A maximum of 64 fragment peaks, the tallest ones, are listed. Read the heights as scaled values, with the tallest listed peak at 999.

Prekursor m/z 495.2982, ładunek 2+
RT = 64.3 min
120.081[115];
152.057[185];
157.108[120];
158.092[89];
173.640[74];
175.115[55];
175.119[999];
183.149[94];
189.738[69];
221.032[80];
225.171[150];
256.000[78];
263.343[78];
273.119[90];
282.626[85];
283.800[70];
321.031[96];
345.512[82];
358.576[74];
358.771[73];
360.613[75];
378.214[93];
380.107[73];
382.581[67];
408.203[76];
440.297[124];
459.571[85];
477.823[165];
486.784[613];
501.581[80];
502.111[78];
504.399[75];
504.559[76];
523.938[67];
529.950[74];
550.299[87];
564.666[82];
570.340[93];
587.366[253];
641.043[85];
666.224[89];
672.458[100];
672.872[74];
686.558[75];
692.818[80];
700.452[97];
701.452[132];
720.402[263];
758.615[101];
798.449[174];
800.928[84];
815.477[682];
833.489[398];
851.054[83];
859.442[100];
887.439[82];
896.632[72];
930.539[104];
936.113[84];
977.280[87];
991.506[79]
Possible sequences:
1. RLAVFIDR (very high, 99%)
PTMs: none
Monoisotopic mass: 988.5818 Da
Precursor error: +0.0 ppm
Cleavages seen: 6 of 7
Assigned peaks:
120.081[115] = F immonium;
152.057[185] = n/a;
157.108[120] = y(1)-H2O;
158.092[89] = y(1)-NH3;
173.640[74] = n/a;
175.115[55] = n/a;
175.119[999] = y(1);
183.149[94] = n/a;
189.738[69] = n/a;
221.032[80] = n/a;
225.171[150] = n/a;
256.000[78] = n/a;
263.343[78] = n/a;
273.119[90] = y(2)-NH3;
282.626[85] = n/a;
283.800[70] = n/a;
321.031[96] = n/a;
345.512[82] = n/a;
358.576[74] = n/a;
358.771[73] = n/a;
360.613[75] = n/a;
378.214[93] = n/a;
380.107[73] = n/a;
382.581[67] = n/a;
408.203[76] = n/a;
440.297[124] = b(4);
459.571[85] = n/a;
477.823[165] = n/a;
486.784[613] = precursor-NH3²⁺;
501.581[80] = n/a;
502.111[78] = n/a;
504.399[75] = n/a;
504.559[76] = n/a;
523.938[67] = n/a;
529.950[74] = n/a;
550.299[87] = y(4);
564.666[82] = n/a;
570.340[93] = b(5)-NH3;
587.366[253] = b(5);
641.043[85] = n/a;
666.224[89] = n/a;
672.458[100] = a(6);
672.872[74] = n/a;
686.558[75] = n/a;
692.818[80] = n/a;
700.452[97] = b(6);
701.452[132] = n/a;
720.402[263] = y(6);
758.615[101] = n/a;
798.449[174] = b(7)-NH3;
800.928[84] = n/a;
815.477[682] = b(7);
833.489[398] = y(7);
851.054[83] = n/a;
859.442[100] = n/a;
887.439[82] = n/a;
896.632[72] = n/a;
930.539[104] = n/a;
936.113[84] = n/a;
977.280[87] = n/a;
991.506[79] = n/a

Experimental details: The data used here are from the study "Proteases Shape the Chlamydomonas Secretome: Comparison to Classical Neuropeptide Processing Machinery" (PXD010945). Taxon: Chlamydomonas reinhardtii. Sample conditions: material: soluble secretome of mating gametes; extract: SDS-PAGE gel slice, tryptic digest. Protease: trypsin. The mass spectrometer used for acquisition was Orbitrap Fusion.